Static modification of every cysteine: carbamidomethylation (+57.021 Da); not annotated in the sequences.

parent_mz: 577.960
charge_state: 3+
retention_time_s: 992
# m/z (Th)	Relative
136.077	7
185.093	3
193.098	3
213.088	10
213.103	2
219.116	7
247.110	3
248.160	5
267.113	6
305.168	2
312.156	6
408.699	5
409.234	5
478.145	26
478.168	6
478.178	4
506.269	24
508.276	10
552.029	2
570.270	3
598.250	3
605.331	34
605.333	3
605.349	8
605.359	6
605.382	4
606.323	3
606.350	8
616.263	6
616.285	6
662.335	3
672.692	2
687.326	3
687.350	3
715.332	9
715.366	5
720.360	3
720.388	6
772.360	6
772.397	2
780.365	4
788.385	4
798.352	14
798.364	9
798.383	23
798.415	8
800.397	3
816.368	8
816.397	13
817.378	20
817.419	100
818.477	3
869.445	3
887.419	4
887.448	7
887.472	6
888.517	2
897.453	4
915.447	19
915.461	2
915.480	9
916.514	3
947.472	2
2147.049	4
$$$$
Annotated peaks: y4+ 506.27 | y5+ 605.33 | y6+ 720.36 | y7+ 817.42 | b6+ 616.26 | b7+ 715.33 | b8+ 816.40 | b8++ 408.70 | b9+ 915.45 | b13++ 662.34 | y7-NH3+ 800.40 | b6-H2O+ 598.25 | b8-H2O+ 798.38 | b9-H2O+ 897.45 | a8+ 788.39 | a9+ 887.45 | int PS 185.09 | int VPD 312.16
Sequences that fit:
1. EGRDSAVTVPDVPSFR, very high
Modified residues: none
Monoisotopic mass: 1730.8588 Da
Cleavages seen: 8 of 15
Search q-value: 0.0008
Protein: Hemocyanin (C7M84_018725, A0A3R7P7W3)
Observed mass: 1730.858 Da
Stretches of unproven order: E1-A6, S14-R16

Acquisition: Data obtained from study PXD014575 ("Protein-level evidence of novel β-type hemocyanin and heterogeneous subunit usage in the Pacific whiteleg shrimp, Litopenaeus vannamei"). The sample originates from Penaeus vannamei. Sample conditions: material: hemolymph. The sample was digested using trypsin. MS/MS acquired on TripleTOF 5600.